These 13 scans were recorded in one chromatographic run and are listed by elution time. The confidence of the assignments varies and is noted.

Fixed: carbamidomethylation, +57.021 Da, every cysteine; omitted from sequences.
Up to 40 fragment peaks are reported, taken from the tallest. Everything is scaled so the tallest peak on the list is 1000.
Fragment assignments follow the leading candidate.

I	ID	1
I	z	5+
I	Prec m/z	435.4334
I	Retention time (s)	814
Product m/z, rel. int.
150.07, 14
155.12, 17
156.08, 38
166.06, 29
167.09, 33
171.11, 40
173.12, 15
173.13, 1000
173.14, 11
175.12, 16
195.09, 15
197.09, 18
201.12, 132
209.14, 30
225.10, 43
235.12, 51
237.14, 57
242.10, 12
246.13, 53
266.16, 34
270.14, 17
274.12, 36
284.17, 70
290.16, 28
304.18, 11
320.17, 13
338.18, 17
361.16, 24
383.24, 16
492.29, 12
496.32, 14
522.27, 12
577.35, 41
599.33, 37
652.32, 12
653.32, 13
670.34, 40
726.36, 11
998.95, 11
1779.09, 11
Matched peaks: none made
ID: unidentified

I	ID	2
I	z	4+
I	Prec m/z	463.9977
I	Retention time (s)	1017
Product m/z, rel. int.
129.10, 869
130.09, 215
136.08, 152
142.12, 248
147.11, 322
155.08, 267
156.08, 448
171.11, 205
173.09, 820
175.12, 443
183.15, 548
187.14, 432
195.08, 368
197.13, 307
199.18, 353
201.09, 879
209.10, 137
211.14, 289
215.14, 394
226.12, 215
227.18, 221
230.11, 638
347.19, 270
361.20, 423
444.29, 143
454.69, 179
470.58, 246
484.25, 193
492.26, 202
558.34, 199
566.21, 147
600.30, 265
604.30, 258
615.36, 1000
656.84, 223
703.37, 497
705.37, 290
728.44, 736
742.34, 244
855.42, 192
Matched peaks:
y_1: 147.11
y_3: 347.19
y_4: 484.25
y_6: 742.34
y_7: 855.42
y_8^2: 492.26
y_10^2: 600.30
y_11^2: 656.84
y_12^2: 705.37
y_12^3: 470.58
b_2: 230.11
y_1-H2O: 129.10
y_1-NH3: 130.09
ID: TQITPLTDKIQ(deam)EHAEK, probability 98%
Mods: deamidation on Q11
Mass error: +2.1 ppm
Cleavages seen: 10 of 15

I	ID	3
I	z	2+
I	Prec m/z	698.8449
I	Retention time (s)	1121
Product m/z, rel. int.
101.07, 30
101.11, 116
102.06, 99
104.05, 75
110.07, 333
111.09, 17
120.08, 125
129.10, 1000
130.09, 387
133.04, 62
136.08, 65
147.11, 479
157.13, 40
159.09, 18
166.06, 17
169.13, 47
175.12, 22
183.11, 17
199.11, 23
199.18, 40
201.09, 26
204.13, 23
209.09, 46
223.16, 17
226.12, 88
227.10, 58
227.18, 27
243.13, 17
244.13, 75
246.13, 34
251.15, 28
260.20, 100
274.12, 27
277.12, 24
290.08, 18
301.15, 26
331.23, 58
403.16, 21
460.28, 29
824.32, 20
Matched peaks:
y_1: 147.11
y_2: 260.20
y_3: 331.23
y_4: 460.28
b_2: 244.13
b_3: 301.15
b_7: 824.32
y_1-H2O: 129.10
y_1-NH3: 130.09
b_2-H2O: 226.12
b_2-NH3: 227.10
a_1: 101.11
int. Q(deam)A: 201.09
int. IQ(deam): 243.13
int. CI-CO: 246.13
int. CI: 274.12
int. FE: 277.12
int. EC: 290.08
int. ECI: 403.16
imm. E: 102.06
imm. F: 120.08
imm. C(cam): 133.04
ID: KDGSFECIQ(deam)AIK, probability 99%
Mods: deamidation on Q9
Mass error: +3.5 ppm
Cleavages seen: 7 of 11

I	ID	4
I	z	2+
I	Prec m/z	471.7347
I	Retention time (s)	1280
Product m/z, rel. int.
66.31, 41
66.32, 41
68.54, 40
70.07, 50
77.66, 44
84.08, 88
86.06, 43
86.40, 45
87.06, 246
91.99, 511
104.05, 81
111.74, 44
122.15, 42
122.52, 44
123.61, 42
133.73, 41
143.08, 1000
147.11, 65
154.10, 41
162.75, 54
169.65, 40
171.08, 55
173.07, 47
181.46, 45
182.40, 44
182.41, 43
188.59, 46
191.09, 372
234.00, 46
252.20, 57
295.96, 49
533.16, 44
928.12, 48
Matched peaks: none made
ID: none found

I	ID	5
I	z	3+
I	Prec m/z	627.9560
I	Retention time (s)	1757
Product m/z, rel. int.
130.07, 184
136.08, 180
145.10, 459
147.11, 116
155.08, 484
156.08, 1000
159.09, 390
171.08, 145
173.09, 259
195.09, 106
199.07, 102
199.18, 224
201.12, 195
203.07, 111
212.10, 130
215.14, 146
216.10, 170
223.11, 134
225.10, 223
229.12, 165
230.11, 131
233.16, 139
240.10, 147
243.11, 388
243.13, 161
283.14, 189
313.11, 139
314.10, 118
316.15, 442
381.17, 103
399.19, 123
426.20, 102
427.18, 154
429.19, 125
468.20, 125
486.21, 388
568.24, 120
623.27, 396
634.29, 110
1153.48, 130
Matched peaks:
y_1: 156.08
y_2: 243.11
y_3: 429.19
y_4: 486.21
y_5: 623.27
y_9: 1153.48
b_2: 173.09
y_2-H2O: 225.10
y_4-H2O: 468.20
y_9-H2O^2: 568.24
b_2-H2O: 155.08
b_3-H2O: 283.14
a_2: 145.10
int. HG: 195.09
int. DL-CO: 201.12
int. SD: 203.07
int. TQ-H2O: 212.10
int. IE-CO: 215.14
int. QS: 216.10
int. DL: 229.12
int. TQ: 230.11
int. IE: 243.13
int. SDL: 316.15
int. WHG: 381.17
imm. W: 159.09
ID: ATQSDLIENTWHGWSH, probability 90%
Mods: none
Mass error: +1.1 ppm
Cleavages seen: 7 of 15

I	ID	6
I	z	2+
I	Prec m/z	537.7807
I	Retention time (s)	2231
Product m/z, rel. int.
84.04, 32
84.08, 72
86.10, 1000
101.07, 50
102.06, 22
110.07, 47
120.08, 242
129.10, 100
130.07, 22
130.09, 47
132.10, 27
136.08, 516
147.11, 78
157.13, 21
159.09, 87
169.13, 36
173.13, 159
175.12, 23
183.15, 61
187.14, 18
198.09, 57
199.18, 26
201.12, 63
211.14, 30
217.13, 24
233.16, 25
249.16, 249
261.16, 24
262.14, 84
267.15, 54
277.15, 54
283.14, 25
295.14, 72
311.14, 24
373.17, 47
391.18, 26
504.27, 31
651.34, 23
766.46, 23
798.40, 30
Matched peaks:
y_1: 147.11
y_2: 262.14
y_3: 391.18
y_4: 504.27
y_5: 651.34
y_6: 798.40
b_2: 277.15
y_1-H2O: 129.10
y_1-NH3: 130.09
y_3-H2O: 373.17
a_2: 249.16
int. FL-CO: 233.16
int. FL: 261.16
int. FF-CO: 267.15
int. YF-CO: 283.14
int. FF: 295.14
int. YF: 311.14
imm. E-H2O: 84.04
imm. K-NH3: 84.08
imm. L/I: 86.10
imm. E: 102.06
imm. F: 120.08
imm. Y: 136.08
ID: IYFFLEDK, probability 95%
Mods: none
Mass error: +3.3 ppm
Cleavages seen: 6 of 7

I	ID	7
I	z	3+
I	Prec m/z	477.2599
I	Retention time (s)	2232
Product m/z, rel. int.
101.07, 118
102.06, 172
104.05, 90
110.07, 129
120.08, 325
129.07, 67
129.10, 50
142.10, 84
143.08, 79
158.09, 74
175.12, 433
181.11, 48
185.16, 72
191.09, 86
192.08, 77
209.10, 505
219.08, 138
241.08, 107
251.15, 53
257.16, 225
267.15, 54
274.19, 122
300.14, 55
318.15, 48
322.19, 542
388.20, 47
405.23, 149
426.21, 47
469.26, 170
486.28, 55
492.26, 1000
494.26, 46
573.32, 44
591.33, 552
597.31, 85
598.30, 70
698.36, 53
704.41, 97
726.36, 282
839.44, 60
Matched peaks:
y_1: 175.12
y_2: 274.19
y_3: 405.23
y_4: 492.26
y_5: 591.33
y_6: 704.41
b_2: 209.10
b_3: 322.19
b_4: 469.26
b_5: 597.31
b_6: 726.36
b_7: 839.44
y_1-NH3: 158.09
y_2-NH3: 257.16
y_3-NH3: 388.20
y_5-H2O: 573.32
a_2: 181.11
a_6: 698.36
int. SM-CO: 191.09
int. SM: 219.08
int. HL: 251.15
int. VSM-H2O: 300.14
int. VSM: 318.15
imm. Q: 101.07
imm. M: 104.05
imm. H: 110.07
imm. F: 120.08
ID: AHLFQQ(deam)LVSMVR, probability 50% or AHLFQ(deam)QLVSMVR, probability 45%
Same sequence; the site is what is uncertain.

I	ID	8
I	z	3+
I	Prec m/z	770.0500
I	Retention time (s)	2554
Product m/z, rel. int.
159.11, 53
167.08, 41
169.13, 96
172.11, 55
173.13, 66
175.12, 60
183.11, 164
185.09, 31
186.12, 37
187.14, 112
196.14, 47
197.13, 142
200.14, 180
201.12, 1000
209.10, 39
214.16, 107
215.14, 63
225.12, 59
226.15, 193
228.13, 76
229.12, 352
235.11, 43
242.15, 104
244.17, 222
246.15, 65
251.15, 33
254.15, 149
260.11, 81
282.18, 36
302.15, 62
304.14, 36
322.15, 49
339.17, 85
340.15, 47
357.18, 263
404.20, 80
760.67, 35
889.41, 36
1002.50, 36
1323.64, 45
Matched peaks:
y_2: 244.17
y_3: 404.20
y_8: 889.41
y_9: 1002.50
y_12: 1323.64
b_2: 228.13
b_3: 357.18
y_2-H2O: 226.15
b_3-H2O: 339.17
b_3-NH3: 340.15
a_2: 200.14
int. AAV: 242.15
int. PGV: 254.15
int. FPG: 302.15
int. PSH-H2O: 304.14
int. PSH: 322.15
ID: NIQ(deam)LDFPGVPSHLDAAVECPK, probability 45% or N(deam)IQLDFPGVPSHLDAAVECPK, probability 40%
Same sequence; the site is what is uncertain.

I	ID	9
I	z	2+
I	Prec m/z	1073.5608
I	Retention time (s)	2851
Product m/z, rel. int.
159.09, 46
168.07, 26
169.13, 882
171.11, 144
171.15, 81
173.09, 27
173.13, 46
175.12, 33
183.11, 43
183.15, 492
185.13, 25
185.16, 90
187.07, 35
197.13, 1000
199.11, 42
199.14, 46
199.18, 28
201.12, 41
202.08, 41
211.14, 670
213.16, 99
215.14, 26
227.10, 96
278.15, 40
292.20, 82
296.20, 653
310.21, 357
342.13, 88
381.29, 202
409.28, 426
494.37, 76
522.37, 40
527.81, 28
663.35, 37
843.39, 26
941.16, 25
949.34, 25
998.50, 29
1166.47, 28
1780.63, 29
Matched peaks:
y_2: 278.15
y_6: 663.35
y_9: 998.50
b_2: 211.14
b_3: 310.21
b_4: 409.28
b_5: 522.37
b_3-H2O: 292.20
a_2: 183.15
a_4: 381.29
a_5: 494.37
int. PVV: 296.20
int. PED: 342.13
ID: LPVVLPEDEGVYTALASNMK, probability 85%
Mods: none
Mass error: +2.0 ppm
Cleavages seen: 7 of 19

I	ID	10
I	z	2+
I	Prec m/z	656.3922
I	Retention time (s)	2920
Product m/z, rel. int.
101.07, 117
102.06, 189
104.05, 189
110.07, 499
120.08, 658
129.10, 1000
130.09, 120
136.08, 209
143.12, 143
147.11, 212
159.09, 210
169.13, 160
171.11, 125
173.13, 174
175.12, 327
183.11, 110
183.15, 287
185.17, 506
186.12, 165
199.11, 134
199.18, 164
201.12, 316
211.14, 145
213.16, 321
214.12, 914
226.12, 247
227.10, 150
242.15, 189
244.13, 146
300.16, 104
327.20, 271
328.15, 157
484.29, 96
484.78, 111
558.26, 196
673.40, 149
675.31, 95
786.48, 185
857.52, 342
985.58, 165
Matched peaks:
y_1: 175.12
y_5: 673.40
y_6: 786.48
y_7: 857.52
y_8: 985.58
b_2: 214.12
b_3: 327.20
y_8-H2O^2: 484.29
y_8-NH3^2: 484.78
a_2: 186.12
imm. Q: 101.07
imm. E: 102.06
ID: (carb)-GLLQAIEQLKR, probability 70%

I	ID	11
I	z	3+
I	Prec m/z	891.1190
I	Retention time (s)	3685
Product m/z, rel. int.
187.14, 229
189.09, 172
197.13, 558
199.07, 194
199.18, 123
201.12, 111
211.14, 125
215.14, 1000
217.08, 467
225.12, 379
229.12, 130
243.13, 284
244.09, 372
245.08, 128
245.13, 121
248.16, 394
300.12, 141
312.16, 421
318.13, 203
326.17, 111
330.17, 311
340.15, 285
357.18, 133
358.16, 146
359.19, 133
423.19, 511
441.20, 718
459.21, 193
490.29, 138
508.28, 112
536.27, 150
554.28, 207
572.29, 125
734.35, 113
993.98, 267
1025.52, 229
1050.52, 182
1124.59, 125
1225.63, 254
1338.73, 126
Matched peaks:
y_2: 248.16
y_4: 490.29
y_6: 734.35
y_8: 1025.52
y_9: 1124.59
y_10: 1225.63
y_11: 1338.73
y_17^2: 993.98
y_18^2: 1050.52
b_2: 243.13
b_3: 358.16
b_4: 459.21
b_5: 572.29
y_3-H2O: 359.19
b_2-H2O: 225.12
b_3-H2O: 340.15
b_4-H2O: 441.20
b_5-H2O: 554.28
a_2: 215.14
a_3: 330.17
int. DT-CO: 189.09
int. DT-H2O: 199.07
int. TV: 201.12
int. DT: 217.08
int. LD: 229.12
int. ED: 245.08
int. TDT-H2O: 300.12
int. TDT: 318.13
ID: ELDTLITDTMAELTVYKEDIQ(deam)TK, probability 98%
Mods: deamidation on Q21
Mass error: +5.8 ppm
Cleavages seen: 12 of 22

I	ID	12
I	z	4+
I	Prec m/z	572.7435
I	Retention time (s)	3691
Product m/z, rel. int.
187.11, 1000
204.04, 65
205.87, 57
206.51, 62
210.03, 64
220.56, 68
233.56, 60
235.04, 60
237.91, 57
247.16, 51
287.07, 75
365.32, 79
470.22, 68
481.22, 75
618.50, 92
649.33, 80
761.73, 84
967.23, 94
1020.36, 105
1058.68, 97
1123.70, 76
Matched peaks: none made
ID: unassigned

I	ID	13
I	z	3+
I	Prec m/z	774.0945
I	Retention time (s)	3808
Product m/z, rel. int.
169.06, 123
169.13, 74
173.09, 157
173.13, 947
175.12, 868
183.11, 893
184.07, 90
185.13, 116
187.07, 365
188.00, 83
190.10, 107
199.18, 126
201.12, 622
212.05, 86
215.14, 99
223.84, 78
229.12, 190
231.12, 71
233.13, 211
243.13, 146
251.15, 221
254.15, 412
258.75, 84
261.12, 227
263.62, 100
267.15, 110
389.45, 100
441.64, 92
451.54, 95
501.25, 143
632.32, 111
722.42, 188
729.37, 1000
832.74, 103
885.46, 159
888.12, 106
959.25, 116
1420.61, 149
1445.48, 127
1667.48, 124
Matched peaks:
y_1: 175.12
y_4: 632.32
y_5: 729.37
y_7: 885.46
b_2: 201.12
b_7: 722.42
b_2-H2O: 183.11
b_3-H2O: 254.15
a_2: 173.13
int. EG-H2O: 169.06
int. TA: 173.09
int. AL: 185.13
int. EG: 187.07
int. LE-CO: 215.14
int. DL: 229.12
int. PY-CO: 233.13
int. LE: 243.13
int. LH: 251.15
int. PY: 261.12
ID: VTALSLHIQDLLEGVPYFFR at M+2, probability 90%
Mods: none
Cleavages seen: 6 of 19

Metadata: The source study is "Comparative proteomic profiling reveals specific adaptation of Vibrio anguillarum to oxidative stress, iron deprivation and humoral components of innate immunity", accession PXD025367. Cultures in LB with 2% salt (LBs20) at 25°C harvested at several OD600 values or grown in M9va with salmon serum; pellet and secretome separated, bead homogenization, TCA precipitation, trypsin digestion, nanoLC-MS/MS on Ultimate 3000 with Q Exactive. Recorded for this sample: organism: Vibrio anguillarum. The protein sample was treated with trypsin for digestion. The peptide ions were fragmented by HCD; the mass spectrometer was Q Exactive.